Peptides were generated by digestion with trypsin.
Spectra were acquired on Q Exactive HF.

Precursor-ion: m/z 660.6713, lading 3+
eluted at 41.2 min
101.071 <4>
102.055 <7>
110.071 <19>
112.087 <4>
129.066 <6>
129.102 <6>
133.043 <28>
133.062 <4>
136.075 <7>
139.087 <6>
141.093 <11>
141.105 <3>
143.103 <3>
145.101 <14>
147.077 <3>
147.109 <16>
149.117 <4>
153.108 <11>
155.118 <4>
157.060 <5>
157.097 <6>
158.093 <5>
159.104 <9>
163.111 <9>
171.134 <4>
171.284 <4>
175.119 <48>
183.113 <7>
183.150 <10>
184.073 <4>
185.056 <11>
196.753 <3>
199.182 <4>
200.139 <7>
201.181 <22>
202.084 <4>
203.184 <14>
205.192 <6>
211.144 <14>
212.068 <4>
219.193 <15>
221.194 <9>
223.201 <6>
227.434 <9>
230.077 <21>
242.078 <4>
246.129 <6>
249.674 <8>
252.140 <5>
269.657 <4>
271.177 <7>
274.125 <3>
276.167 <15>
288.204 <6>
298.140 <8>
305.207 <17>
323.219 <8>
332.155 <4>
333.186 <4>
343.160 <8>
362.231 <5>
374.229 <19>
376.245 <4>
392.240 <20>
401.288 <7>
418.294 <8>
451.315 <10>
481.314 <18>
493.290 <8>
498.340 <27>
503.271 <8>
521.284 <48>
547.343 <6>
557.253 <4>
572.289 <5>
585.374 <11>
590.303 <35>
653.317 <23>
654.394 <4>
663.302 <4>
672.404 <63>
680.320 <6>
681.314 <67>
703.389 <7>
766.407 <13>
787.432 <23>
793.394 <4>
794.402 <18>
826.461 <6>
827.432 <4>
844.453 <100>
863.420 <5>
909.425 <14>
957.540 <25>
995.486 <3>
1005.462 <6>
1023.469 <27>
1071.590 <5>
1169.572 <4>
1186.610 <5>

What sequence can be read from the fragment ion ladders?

The precursor ion at m/z 660.6713 carries charge 3+, so its neutral mass is 1978.992 Da.

For the y series, read from the C-terminus and start from water plus a proton (19.018):
y1 175.119: +156.101 = R
y2 288.204: +113.085 = L/I
y3 401.288: +113.084 = L/I
y4 498.340: +97.052 = P
y5 585.374: +87.034 = S
y6 672.404: +87.030 = S
y7 787.432: +115.028 = D
y8 844.453: +57.021 = G
y9 957.540: +113.087 = L/I
y10 1071.590: +114.050 = N
y11 1186.610: +115.020 = a gap consistent with D
MH+ - last y ion: 793.39 = an unresolved gap

b ladder, read from the N-terminal end, beginning with a proton (1.007):
b1 392.240: +391.233 = S with the terminal +304.21
b2 521.284: +129.044 = E
b3 681.314: +160.030 = C(+57.02)
b4 794.402: +113.088 = L/I
b5 909.425: +115.023 = a gap consistent with D
b6 1023.469: +114.044 = N

That gives (+304.21)-SEC(+57.02)L<gap 115.023>NLGDSSPLLR; these steps do not settle the rest. Each L may be isoleucine.

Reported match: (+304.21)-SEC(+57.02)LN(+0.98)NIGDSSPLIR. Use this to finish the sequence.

- N(+0.98): calculated 115.027, observed 115.023
The whole peptide comes to 1978.994 Da, against 1978.992 measured.

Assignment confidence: near certain, 98%
Ions assigned:
y8 844.45
b3 681.31
y6 672.40
y1 175.12
b2 521.28
imm. C(cam) 133.04
y4 498.34
b6 1023.47
y9 957.54
y7 787.43
a3 653.32
internal N(+0.98)N 230.08
b1 392.24
y4-NH3 481.31
b4 794.40
internal PL 211.14
b5 909.43
a4 766.41
y5 585.37
internal PL-CO 183.15
internal LN(+0.98)N 343.16
y4++ 249.67
b2-H2O 503.27
a2 493.29
y2-NH3 271.18
imm. E 102.06
y3 401.29
y2 288.20
internal C(+57.02)L-CO 246.13
b6-H2O 1005.46
y10 1071.59
y1-NH3 158.09
y11 1186.61
imm. R-NH3 112.09
y6-H2O 654.39
b3-H2O 663.30
y8-NH3 827.43
internal N(+0.98)N-CO 202.08
y11-NH3 1169.57
internal C(+57.02)L 274.13